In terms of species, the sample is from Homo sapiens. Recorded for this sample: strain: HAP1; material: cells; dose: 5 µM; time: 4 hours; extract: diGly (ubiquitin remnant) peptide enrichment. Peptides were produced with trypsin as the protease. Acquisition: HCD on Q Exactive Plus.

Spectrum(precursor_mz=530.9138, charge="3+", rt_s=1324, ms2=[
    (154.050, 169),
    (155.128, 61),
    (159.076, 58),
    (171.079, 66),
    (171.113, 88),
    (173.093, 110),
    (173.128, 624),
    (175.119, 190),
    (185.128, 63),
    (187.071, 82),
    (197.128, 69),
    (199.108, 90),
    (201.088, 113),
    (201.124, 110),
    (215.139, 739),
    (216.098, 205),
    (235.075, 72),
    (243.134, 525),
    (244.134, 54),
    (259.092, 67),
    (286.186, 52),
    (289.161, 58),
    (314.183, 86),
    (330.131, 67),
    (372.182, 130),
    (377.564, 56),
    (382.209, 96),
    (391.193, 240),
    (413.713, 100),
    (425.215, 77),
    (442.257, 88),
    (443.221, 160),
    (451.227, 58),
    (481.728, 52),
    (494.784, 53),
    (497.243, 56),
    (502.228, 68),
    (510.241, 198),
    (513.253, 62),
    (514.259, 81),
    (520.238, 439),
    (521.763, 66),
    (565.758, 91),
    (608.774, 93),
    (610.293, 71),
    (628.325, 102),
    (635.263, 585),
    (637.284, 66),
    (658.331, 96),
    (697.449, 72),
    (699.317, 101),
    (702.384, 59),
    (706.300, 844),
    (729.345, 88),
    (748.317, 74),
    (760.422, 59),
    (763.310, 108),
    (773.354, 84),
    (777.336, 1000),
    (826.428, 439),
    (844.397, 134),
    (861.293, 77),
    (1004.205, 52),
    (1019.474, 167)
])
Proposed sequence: LEEAEK[GG]AADESER (almost certain)
Mods: a diglycine remnant of ubiquitin on K6 | Molecular formula: C63H103N19O29 | Intensity explained: 59% | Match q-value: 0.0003 | Neutral mass: 1589.720 Da
Annotated peaks:
m/z 159.08: int. AD-CO
m/z 173.09: int. EA-CO
m/z 175.12: y1
m/z 187.07: int. AD
m/z 201.09: int. EA
m/z 215.14: a2
m/z 243.13: b2
m/z 259.09: int. EE
m/z 286.19: int. K[GG]A-CO
m/z 314.18: int. K[GG]A
m/z 330.13: int. EEA
m/z 372.18: b3
m/z 391.19: y3
m/z 443.22: b4
m/z 502.23: y4-H2O
m/z 510.24: y8 2+
m/z 514.26: int. AEK[GG]A
m/z 520.24: y4
m/z 565.76: y9-H2O 2+
m/z 635.26: y5
m/z 706.30: y6
m/z 777.34: y7
m/z 1019.47: y8